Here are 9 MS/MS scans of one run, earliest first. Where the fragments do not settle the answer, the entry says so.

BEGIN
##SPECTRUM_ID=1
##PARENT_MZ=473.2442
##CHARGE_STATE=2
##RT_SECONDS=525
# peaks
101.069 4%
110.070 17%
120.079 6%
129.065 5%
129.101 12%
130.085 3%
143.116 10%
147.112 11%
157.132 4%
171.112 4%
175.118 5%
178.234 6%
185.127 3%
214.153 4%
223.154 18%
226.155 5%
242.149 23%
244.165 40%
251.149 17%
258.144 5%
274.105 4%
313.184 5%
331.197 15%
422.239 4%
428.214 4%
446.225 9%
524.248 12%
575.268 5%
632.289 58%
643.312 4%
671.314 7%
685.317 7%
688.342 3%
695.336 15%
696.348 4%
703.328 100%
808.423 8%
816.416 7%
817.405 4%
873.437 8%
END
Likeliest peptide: HLSGEFQK
Match confidence: good
Matched intensity: 29%
Peak assignments: 147.11: y1; 422.24: y3; 695.34: y6; 808.42: y7; 251.15: b2; 524.25: b5; 671.31: b6; 129.10: y1-H2O; 130.09: y1-NH3; 258.14: y2-NH3; 223.15: a2; 274.11: int. SGE; 101.07: imm(Q); 110.07: imm(H); 120.08: imm(F)
Likely co-fragmented peptide: AGIAGEDSPK, 2+, precursor 472.74. Ions: 129.07: b2; 242.15: b3; 244.17: y2; 313.18: b4; 331.20: y3; 446.23: y4; 575.27: y5; 632.29: y6; 703.33: y7

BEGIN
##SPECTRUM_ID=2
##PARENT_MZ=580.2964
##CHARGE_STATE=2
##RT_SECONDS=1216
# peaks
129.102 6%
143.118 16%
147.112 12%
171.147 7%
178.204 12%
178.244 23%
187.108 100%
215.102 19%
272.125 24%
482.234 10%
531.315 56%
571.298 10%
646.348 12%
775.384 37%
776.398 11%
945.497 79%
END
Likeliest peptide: DVGLEDPSTVK
Match confidence: firm
Matched intensity: 82%
Peak assignments: 147.11: y1; 531.32: y5; 646.35: y6; 775.38: y7; 945.50: y9; 215.10: b2; 272.13: b3; 129.10: y1-H2O; 187.11: a2; 571.30: precursor-H2O 2+

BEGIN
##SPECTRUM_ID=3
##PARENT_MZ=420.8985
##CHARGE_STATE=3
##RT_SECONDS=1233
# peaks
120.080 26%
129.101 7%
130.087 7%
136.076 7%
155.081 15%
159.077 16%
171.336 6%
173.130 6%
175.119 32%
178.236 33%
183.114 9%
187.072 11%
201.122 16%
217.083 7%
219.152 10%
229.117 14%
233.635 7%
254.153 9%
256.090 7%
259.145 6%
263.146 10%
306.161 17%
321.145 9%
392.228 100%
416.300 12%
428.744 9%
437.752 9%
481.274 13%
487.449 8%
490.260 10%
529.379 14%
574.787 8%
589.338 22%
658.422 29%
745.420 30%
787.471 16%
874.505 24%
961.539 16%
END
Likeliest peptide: LDASSEELLKR
Match confidence: firm
Matched intensity: 34%
Peak assignments: 175.12: y1; 416.30: y3; 529.38: y4; 658.42: y5; 787.47: y6; 874.51: y7; 437.75: y7 2+; 961.54: y8; 481.27: y8 2+; 229.12: b2; 428.74: y7-H2O 2+; 201.12: a2

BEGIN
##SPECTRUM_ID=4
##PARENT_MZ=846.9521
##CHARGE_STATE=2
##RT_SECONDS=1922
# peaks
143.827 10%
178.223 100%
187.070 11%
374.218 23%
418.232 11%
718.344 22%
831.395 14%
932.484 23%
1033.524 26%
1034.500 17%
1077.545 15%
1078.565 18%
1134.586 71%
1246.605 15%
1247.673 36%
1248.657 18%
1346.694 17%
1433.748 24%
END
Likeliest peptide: MKSVITTTISAADAAGR
Match confidence: good
Matched intensity: 48%
Peak assignments: 374.22: y4; 718.34: y8; 932.48: y10; 1033.52: y11; 1134.59: y12; 1247.67: y13; 1433.75: y15

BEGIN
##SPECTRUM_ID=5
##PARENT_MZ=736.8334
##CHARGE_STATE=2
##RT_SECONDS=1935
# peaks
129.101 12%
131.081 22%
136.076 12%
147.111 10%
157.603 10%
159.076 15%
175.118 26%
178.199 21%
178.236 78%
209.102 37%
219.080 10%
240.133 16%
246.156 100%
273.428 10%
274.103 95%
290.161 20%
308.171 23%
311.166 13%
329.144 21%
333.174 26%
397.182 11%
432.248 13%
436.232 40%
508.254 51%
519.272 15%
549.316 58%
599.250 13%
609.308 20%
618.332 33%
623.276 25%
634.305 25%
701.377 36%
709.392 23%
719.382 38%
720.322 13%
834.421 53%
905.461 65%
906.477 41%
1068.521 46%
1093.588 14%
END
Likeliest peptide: SADMYASIDSVADK
Match confidence: firm
Matched intensity: 34%
Peak assignments: 147.11: y1; 333.17: y3; 432.25: y4; 519.27: y5; 634.31: y6; 834.42: y8; 905.46: y9; 1068.52: y10; 159.08: b2; 274.10: b3; 129.10: y1-H2O; 131.08: a2; 136.08: imm(Y)

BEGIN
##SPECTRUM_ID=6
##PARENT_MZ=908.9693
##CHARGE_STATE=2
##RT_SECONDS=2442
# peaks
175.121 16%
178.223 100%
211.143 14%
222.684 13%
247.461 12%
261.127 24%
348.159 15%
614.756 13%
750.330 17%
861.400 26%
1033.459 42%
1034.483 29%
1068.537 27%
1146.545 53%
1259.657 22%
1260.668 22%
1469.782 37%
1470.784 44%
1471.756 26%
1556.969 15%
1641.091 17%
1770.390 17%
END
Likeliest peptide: M(+15.99)LSPLILGDEHYAVSR
Match confidence: good
Matched intensity: 46%
Peak assignments: 175.12: y1; 1033.46: y9; 1146.55: y10; 1259.66: y11; 1469.78: y13; 261.13: b2; 348.16: b3; 1260.67: y11 isotope; 1470.78: y13 isotope

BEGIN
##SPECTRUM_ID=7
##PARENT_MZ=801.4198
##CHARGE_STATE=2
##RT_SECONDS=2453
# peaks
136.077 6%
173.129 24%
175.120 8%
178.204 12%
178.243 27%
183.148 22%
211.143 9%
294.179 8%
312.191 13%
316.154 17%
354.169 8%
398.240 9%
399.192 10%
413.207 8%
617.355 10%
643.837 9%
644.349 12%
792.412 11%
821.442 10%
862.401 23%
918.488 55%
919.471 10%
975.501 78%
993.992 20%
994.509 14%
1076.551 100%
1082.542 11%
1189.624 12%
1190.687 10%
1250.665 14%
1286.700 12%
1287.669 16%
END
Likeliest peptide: SLDPITGPGFSVAGQR
Match confidence: good
Matched intensity: 57%
Peak assignments: 175.12: y1; 821.44: y8; 918.49: y9; 975.50: y10; 1076.55: y11; 1189.62: y12; 1286.70: y13; 643.84: y13 2+; 316.15: b3; 413.21: b4; 173.13: a2; 792.41: precursor-H2O 2+

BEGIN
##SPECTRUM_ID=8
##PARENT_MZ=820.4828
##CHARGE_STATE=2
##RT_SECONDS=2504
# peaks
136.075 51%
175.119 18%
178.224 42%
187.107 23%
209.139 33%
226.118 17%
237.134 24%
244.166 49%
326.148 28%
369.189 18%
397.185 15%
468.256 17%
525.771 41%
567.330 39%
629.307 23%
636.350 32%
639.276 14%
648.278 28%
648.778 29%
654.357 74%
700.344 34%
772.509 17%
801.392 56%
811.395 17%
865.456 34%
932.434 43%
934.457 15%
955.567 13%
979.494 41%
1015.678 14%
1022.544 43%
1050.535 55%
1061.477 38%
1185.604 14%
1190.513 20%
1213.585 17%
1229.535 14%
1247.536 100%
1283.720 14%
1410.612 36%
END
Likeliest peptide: DVNPQAPVHILVIPK
Match confidence: tentative
Peak assignments: 244.17: y2; 1015.68: y9; 1283.72: b12; 187.11: a2

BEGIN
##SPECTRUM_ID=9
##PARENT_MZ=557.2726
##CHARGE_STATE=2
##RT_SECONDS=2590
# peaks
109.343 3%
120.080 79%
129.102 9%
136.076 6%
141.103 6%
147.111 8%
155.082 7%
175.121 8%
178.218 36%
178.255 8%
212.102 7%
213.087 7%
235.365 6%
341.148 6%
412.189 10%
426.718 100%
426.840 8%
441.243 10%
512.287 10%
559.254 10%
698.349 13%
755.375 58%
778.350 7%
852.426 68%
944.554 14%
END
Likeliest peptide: GGFPGGEAFFK
Match confidence: firm
Matched intensity: 77%
Peak assignments: 147.11: y1; 441.24: y3; 512.29: y4; 698.35: y6; 755.38: y7; 852.43: y8; 426.72: y8 2+; 129.10: y1-H2O; 155.08: int. PG; 212.10: int. PGG; 341.15: int. PGGE; 559.25: int. PGGEAF; 120.08: imm(F)

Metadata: The sample originates from Pyropia haitanensis. Sample conditions: material: thalli; treatment: desiccation to 5% relative water content. Digestion protease: trypsin. Instrument: Orbitrap Fusion Lumos (fragmentation by HCD).